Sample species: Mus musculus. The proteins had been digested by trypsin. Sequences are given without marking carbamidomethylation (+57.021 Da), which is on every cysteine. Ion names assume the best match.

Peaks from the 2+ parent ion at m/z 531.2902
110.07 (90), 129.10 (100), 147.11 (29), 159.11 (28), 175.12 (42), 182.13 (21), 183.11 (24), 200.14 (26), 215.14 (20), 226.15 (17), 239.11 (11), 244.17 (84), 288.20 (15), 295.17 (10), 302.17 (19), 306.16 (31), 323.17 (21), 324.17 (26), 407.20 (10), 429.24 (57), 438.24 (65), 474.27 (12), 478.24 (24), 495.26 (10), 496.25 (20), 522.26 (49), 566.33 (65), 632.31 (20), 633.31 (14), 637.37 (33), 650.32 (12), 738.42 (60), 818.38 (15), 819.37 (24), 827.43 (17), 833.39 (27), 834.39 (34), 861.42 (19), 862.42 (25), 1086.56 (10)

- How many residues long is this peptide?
  Number of residues: 11.

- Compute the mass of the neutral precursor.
  Take the m/z, subtract 1.00728, multiply what remains by 2, and you get 1060.566 Da.

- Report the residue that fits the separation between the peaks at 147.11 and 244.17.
  The interval measures 97.06 and matches proline (P), residue mass 97.05.

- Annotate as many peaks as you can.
  147.11 = y1 +K; 244.17 = y2 +P; 566.33 = y6; 637.37 = y7 +A; 738.42 = y8 +T; 438.24 = y9++ +H; 324.17 = b3 +SVH; 496.25 = b5 +TA; 650.32 = b7 +PG; 129.10 = y1-H2O; 226.15 = y2-H2O; 429.24 = y9-H2O++; 306.16 = b3-H2O; 407.20 = b4-H2O; 478.24 = b5-H2O; 632.31 = b7-H2O; 159.11 = a2; 239.11 = internal-HT; 323.17 = internal-APGP; 110.07 = imm. H

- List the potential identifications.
  SVHTAPGPAPK - high

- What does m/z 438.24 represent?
  m/z 438.24 is due to y9++, that is, the last 9 residues (HTAPGPAPK), charge 2+.

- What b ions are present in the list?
  b3, b5 and b7.

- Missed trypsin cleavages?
  None.